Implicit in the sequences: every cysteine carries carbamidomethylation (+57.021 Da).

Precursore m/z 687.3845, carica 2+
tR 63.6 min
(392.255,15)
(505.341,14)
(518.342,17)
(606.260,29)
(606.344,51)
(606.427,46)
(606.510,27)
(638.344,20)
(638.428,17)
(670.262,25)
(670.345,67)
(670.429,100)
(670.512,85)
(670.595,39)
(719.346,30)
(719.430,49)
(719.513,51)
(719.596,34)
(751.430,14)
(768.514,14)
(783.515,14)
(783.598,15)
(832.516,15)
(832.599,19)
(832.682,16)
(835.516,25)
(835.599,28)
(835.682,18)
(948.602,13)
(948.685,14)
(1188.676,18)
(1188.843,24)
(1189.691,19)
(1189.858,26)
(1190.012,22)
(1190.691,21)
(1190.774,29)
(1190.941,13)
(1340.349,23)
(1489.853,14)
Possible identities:
1) IAENNLITITGSK (90%)
Modifications: none
Chemical formula: C59H104N16O21
Monoisotopic mass: 1372.7562 Da
Error: -1.3 ppm
Matched intensity: 10%
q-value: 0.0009
Order not fixed by the main ion series: I1-N5, T8-K13
Peak identities: 606.344 -> y6; 719.430 -> y7; 832.516 -> y8

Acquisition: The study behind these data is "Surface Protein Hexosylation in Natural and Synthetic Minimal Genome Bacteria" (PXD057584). Species in the dataset: Mycoplasmoides genitalium G37 and Mycoplasma mycoides subsp. capri str. GM12. Experimental condition: strain: JCVI-Syn3A; material: membrane-enriched cell fraction; genotype: synthetic minimal genome; medium: SP4 medium with 3 mg/mL maltose; time: stationary phase; extract: trypsin/Lys-C digest, C18 cleanup. The digest was prepared with trypsin. Data were collected on LTQ Orbitrap Velos Pro.